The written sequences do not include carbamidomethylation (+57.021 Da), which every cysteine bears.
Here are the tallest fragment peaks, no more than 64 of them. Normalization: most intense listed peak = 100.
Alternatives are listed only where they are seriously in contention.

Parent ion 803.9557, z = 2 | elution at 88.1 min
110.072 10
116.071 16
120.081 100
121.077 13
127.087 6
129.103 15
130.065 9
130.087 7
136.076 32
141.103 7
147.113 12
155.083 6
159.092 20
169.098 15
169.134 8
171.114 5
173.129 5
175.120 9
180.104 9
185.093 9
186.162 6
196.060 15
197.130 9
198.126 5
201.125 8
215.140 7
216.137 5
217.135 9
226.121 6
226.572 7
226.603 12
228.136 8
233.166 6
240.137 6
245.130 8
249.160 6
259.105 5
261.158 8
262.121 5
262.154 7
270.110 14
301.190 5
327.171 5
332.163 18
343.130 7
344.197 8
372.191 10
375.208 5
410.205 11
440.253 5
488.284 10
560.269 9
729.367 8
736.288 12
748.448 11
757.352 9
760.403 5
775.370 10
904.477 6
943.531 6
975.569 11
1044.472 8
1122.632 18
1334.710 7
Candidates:
  LSGNIFNILFNLNK [85%]
  LSANVFNILFNLNK [10%]
Calculated monoisotopic mass: 1605.8879 Da
Explained intensity: 36%
Bond coverage: 8 of 13
Measured neutral mass: 1605.897 Da
Order not fixed by the main ion series: L1-S2, G3-N4, N7-I8, L9-F10, N11-L12
Annotation under the best match:
* 120.08 = imm. F
* 129.10 = y1-H2O
* 130.09 = y1-NH3
* 147.11 = y1
* 173.13 = a2
* 201.13 = b2
* 240.14 = b3-H2O
* 259.11 = int SGN
* 261.16 = y2
* 344.20 = a4
* 372.19 = b4
* 375.21 = int NIF
* 488.28 = y4
* 729.37 = b7-NH3
* 748.45 = y6
* 975.57 = y8
* 1122.63 = y9

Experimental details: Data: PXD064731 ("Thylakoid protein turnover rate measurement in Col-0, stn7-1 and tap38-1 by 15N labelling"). The sample derives from Arabidopsis thaliana. Sample details: strain: Col-0; genotype: wild type; treatment: 15N metabolic labelling. Protease for the digest: trypsin. Run on Orbitrap Exploris 240, fragmented with HCD.